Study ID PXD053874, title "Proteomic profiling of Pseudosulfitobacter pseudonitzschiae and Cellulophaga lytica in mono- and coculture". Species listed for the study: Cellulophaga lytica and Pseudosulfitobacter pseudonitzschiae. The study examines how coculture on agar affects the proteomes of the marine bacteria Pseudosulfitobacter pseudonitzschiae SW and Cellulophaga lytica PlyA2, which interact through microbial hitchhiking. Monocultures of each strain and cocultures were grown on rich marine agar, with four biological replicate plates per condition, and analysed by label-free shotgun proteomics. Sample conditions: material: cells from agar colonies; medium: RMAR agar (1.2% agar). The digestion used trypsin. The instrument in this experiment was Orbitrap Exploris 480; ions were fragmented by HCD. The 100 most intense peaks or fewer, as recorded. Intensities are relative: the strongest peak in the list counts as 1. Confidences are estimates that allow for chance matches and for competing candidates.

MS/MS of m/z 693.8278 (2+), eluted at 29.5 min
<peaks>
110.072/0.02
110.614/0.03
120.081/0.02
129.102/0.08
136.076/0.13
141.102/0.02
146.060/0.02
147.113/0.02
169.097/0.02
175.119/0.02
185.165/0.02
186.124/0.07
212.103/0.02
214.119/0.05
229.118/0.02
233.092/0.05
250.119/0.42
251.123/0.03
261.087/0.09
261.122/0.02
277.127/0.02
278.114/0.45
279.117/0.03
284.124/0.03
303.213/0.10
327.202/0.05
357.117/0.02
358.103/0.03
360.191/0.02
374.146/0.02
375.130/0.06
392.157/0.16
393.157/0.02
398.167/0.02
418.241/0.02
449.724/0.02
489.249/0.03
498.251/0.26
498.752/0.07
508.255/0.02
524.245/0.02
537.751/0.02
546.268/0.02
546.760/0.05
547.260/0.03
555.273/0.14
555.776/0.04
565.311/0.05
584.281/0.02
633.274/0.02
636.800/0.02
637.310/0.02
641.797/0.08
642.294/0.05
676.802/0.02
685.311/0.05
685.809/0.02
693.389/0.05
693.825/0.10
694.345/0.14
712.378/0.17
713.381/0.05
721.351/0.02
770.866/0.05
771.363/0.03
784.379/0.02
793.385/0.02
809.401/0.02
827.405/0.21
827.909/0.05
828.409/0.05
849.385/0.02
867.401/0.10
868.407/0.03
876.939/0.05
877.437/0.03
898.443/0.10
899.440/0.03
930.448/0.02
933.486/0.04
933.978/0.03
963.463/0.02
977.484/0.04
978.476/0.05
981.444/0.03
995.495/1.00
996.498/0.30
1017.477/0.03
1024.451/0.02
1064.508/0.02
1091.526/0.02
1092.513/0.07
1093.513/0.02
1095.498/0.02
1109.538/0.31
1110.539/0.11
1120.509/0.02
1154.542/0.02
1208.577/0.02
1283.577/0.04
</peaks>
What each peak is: y1 +K at 147.113 | y2 +R at 303.213 | y3 +D at 418.241 | y4 +F at 565.311 | y5 +F at 712.378 | y6 +D at 827.405 | y7 +A at 898.443 | y7++ at 449.724 | y8 +P at 995.495 | y8++ at 498.251 | y9 +N at 1109.538 | y9++ at 555.273 | y10++ +Y at 636.800 | b2 +NY at 278.114 | b3 +N at 392.157 | y1-H2O at 129.102 | y6-H2O at 809.401 | y8-H2O at 977.484 | y8-NH3 at 978.476 | y8-H2O++ at 489.249 | y9-H2O at 1091.526 | y9-NH3 at 1092.513 | y9-H2O++ at 546.268 | y9-NH3++ at 546.760 | b2-NH3 at 261.087 | b3-H2O at 374.146 | b3-NH3 at 375.130 | a2 at 250.119 | precursor-NH3++ at 685.311 | precursor++ at 693.825 | internal-PA-CO at 141.102 | internal-PA at 169.097 | internal-NP at 212.103 | internal-PAD at 284.124 | internal-NPAD at 398.167 | immonium F at 120.081 | immonium Y at 136.076 | a2 iso1 at 251.123 | b2 iso1 at 279.117 | b3 iso1 at 393.157 | y8++ iso1 at 498.752 | y9-NH3++ iso1 at 547.260 | y9++ iso1 at 555.776 | precursor-NH3++ iso1 at 685.809 | y5 iso1 at 713.381 | y6 iso1 at 828.409 | y7 iso1 at 899.440 | y8 iso1 at 996.498 | y9-NH3 iso1 at 1093.513 | y9 iso1 at 1110.539
Suggested sequence: NYNPADFFDRK
Match probability: 99%
Other contenders: nothing close
PTMs: none; Calculated mass: 1385.6364 Da; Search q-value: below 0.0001; Species: Cellulophaga lytica; Neutral mass: 1385.641 Da; Residues whose order the peaks leave open: none
Probable co-eluting peptide: NVLVIGSELHSHGLDMTTR/3 at m/z 693.69, with y1 at 175.119 | b2 at 214.119 | b3 at 327.202 | y4 at 508.255 | y7 at 793.385 | y8 at 930.448 | y9 at 1017.477 | y10 at 1154.542